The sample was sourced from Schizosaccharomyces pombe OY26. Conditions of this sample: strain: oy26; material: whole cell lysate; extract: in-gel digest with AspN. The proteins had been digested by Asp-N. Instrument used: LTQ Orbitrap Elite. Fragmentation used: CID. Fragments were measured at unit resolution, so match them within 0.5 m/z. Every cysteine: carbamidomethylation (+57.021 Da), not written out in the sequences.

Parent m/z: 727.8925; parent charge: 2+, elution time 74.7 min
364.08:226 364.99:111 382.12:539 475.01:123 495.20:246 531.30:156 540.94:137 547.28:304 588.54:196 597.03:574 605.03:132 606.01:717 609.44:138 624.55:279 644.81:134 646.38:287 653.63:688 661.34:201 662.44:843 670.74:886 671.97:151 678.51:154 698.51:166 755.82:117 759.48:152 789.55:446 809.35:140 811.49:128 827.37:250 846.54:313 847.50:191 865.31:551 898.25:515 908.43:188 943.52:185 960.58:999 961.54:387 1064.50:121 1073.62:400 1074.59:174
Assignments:
547.28 y4
646.38 y5
759.48 y6
846.54 y7
960.58 y8
1073.62 y9
606.01 y10++
382.12 b3
495.20 b4
809.35 b7
908.43 b8
1064.50 b9
662.44 b11++
943.52 y8-NH3
364.08 b3-H2O
597.03 b10++ or y10-H2O++
847.50 y7 isotope
961.54 y8 isotope
1074.59 y9 isotope
Rank 1: DEHINSLVRKML - high, 99%
Calculated monoisotopic mass: 1453.7711 Da | Error: -0.5 ppm | Backbone bonds with an ion: 9 of 11 | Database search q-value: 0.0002 | Organism: Schizosaccharomyces pombe | Residues the ladder does not order: D1-E2, K10-M11